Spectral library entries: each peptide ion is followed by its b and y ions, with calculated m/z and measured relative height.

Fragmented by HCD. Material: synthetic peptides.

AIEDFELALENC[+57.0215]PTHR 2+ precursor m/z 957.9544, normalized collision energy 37
175.119;999 y1
185.128;636 b2
314.171;192 b3
510.278;418 y4
670.309;220 y5
670.325;220 y11++
705.309;224 b6
784.352;564 y6
913.394;565 y7
1026.479;782 y8
1097.516;870 y9
1210.600;405 y10
1339.642;429 y11

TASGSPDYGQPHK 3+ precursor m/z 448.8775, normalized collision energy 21
147.113;27 y1
173.092;410 b2
191.116;3 y3++
255.145;1 y4++
260.124;21 b3
283.656;7 y5++
284.172;7 y2
317.146;2 b4
365.188;87 y6++
381.224;95 y3
404.178;14 b5
422.701;3 y7++
471.227;470 y8++
501.230;1 b6
509.283;8 y4
514.743;108 y9++
543.254;106 y10++
566.305;67 y5
586.770;999 y11++
599.760;3 b12++
616.257;18 b7
622.289;106 y12++
729.368;36 y6
779.321;1 b8
844.395;15 y7
941.448;57 y8
1028.480;3 y9
1085.501;2 y10

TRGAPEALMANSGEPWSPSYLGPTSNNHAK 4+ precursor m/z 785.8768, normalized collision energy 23
147.113;78 y1
342.177;63 b7++
398.719;306 b8++
434.717;64 y8++
463.228;68 y9++
464.239;109 b9++
499.758;99 b10++
585.953;159 y16+++
600.296;167 b12++
612.310;79 b6
670.327;41 y6
683.347;274 b7
693.328;119 b14++
693.344;119 y13++
736.860;158 y14++
796.431;556 b8
829.900;47 y15++
868.427;140 y8
878.410;999 b17++
878.426;999 y16++
925.449;296 y9
927.472;264 b9
942.947;33 y17++
971.458;243 y18++
998.509;160 b10
1014.974;168 y19++
1038.533;109 y10
1071.996;206 y20++
1107.514;104 y21++
1108.526;88 b21++
1112.552;40 b11
1385.648;160 b14
1385.681;160 y13
1472.713;63 y14

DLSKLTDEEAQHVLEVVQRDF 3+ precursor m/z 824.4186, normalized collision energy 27
166.086;268 y1
229.118;177 b2
279.168;100 b5++
316.150;90 b3
437.214;127 y3
444.245;89 b4
557.329;248 b5
565.273;142 y4
621.336;435 y10++
664.341;261 y5
684.326;910 b12++
720.883;248 y12++
733.860;999 b13++
763.410;287 y6
773.404;229 b7
790.402;349 b14++
849.926;416 y14++
854.923;299 b15++
892.452;396 y7
904.457;186 b16++
907.439;240 y15++
953.991;200 b17++
957.963;724 y16++
1005.536;995 y8
1014.505;824 y17++
1078.553;108 y18++
1104.605;300 y9
1122.069;214 y19++
1230.585;197 b11

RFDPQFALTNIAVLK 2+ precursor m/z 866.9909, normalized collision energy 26
147.113;114 y1
260.197;250 y2
304.177;16 b2
359.265;108 y3
419.204;999 b3
430.302;80 y4
431.714;47 b7++
488.256;52 b8++
538.780;47 b9++
595.801;81 b10++
644.315;25 b5
652.343;501 b11++
657.429;21 y6
687.862;433 b12++
737.396;168 b13++
758.477;24 y7
791.383;37 b6
793.938;55 b14++
862.421;78 b7
942.598;20 y9
975.505;85 b8
1076.552;50 b9
1190.595;101 b10
1303.679;57 b11
1314.778;496 y12
1374.716;129 b12
1473.785;162 b13
1586.869;75 b14

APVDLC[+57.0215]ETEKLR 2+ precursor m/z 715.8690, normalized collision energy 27
169.097;321 b2
175.119;268 y1
268.166;119 b3
288.203;71 y2
383.193;155 b4
416.298;143 y3
496.277;106 b5
524.776;159 y8++
582.290;266 y9++
631.824;165 y10++
646.388;175 y5
656.307;104 b6
680.350;999 y11++
775.431;224 y6
785.350;65 b7
935.461;475 y7
1048.546;332 y8
1163.573;482 y9
1262.641;303 y10

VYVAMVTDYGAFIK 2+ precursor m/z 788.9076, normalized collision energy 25
147.113;74 y1
260.197;61 y2
263.139;999 b2
362.207;515 b3
407.265;101 y3
433.245;320 b4
478.302;41 y4
535.324;109 y5
564.285;384 b5
572.789;37 y10++
608.308;15 y11++
657.842;77 y12++
663.353;191 b6
698.387;155 y6
739.373;35 y13++
764.401;39 b7
813.414;265 y7
879.428;31 b8
914.462;966 y8
1013.530;727 y9
1042.491;22 b9
1099.513;12 b10
1144.571;616 y10
1170.550;19 b11
1215.608;763 y11
1314.676;362 y12
1317.618;14 b12
1430.702;5 b13
1477.740;6 y13

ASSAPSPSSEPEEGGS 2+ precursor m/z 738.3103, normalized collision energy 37
106.050;350 y1
159.076;236 b2
163.071;355 y2
220.093;67 y3
246.108;170 b3
317.146;101 b4
349.135;155 y4
478.178;81 y5
501.230;94 b6
575.231;999 y6
901.390;64 b10
975.390;126 y10

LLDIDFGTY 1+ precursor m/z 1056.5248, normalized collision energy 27
182.081;36 y1
227.175;225 b2
283.129;115 y2
340.150;71 y3
342.202;999 b3
455.286;111 b4
487.219;102 y4
570.313;491 b5
602.246;68 y5
715.330;45 y6
717.382;202 b6
774.403;121 b7
875.451;158 b8
943.441;8 y8